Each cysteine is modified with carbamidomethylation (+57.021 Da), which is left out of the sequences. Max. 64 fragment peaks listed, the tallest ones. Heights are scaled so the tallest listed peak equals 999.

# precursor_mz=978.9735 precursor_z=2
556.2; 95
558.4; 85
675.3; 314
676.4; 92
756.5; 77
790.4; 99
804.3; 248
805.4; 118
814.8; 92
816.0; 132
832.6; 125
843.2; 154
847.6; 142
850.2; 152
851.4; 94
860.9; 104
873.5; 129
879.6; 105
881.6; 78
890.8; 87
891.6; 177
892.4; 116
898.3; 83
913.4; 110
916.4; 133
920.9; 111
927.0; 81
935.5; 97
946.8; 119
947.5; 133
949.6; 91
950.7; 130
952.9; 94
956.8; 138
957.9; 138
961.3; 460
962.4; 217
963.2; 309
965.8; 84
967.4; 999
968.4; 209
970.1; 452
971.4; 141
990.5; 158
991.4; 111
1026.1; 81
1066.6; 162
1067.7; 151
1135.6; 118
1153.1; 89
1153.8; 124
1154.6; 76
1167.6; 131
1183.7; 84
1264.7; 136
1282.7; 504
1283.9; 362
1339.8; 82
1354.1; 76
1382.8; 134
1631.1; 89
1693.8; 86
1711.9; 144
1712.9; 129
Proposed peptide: FVSEIVDTVYEGGDSIQV [0.90]
Modifications: none
Mass error: -2.0 ppm
Share of listed intensity explained: 50%
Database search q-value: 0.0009
Neutral mass: 1955.932 Da
Termini: one end was not made by the enzyme
Peak assignments: 558.4 b5-H2O, 675.3 y7 or b6, 756.5 b14²⁺, 790.4 b7, 804.3 y8, 805.4 y8 isotope, 873.5 b8-H2O, 891.6 b8, 892.4 b8 isotope, 949.6 y9-H2O, 967.4 y9, 968.4 y9 isotope, 970.1 prec-H2O²⁺, 990.5 b9, 991.4 b9 isotope, 1066.6 y10, 1135.6 b10-H2O, 1153.8 b10, 1154.6 b10 isotope, 1167.6 y11, 1264.7 b11-H2O or y12-H2O, 1282.7 y12 or b11, 1339.8 b12, 1693.8 b16-H2O or y16-NH3, 1711.9 b16, 1712.9 b16 isotope

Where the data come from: This sample is of Sus scrofa domesticus origin. Sample details: material: decellularized breast fatty tissue extracellular matrix. Enzyme: trypsin. MS used: LTQ Orbitrap Elite. MS2 resolution: low (0.5 m/z tolerance).